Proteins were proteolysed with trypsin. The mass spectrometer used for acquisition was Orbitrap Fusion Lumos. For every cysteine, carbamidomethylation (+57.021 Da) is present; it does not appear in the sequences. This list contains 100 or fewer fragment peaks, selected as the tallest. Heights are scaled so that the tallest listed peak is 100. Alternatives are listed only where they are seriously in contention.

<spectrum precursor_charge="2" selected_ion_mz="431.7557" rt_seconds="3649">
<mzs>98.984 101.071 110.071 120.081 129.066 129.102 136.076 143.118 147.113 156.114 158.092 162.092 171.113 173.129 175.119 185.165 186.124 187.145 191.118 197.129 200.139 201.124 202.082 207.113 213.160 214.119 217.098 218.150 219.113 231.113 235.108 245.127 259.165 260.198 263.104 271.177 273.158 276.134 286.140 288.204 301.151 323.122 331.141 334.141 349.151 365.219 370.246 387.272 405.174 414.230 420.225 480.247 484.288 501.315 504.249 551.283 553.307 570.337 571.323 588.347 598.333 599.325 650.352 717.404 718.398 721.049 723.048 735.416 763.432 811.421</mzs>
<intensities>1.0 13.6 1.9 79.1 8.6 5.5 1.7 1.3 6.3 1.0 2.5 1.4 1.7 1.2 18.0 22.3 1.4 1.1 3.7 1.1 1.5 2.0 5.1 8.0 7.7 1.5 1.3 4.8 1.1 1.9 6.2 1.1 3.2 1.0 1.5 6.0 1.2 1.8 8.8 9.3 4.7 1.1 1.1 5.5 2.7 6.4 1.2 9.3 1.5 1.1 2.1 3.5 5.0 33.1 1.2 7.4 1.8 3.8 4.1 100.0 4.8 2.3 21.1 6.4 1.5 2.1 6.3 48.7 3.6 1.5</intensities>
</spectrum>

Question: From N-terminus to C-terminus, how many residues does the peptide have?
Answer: 8 residues in total.

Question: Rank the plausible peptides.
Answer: VIVADFAK (0.99)

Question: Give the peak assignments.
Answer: {"120.081": "F immonium", "129.102": "y1-H2O", "147.113": "y1", "185.165": "a2", "200.139": "y2-H2O", "201.124": "y2-NH3", "213.160": "b2", "218.150": "y2", "286.140": "VAD internal", "334.141": "ADF internal", "365.219": "y3", "480.247": "y4", "551.283": "y5", "650.352": "y6", "763.432": "y7"}
Likely interfering peptide: GAFSNVLR (2+, m/z 432.24): b2 129.066, y1 175.119, b3 276.134, y2 288.204, y3 387.272, y4 501.315, y5 588.347, y6 735.416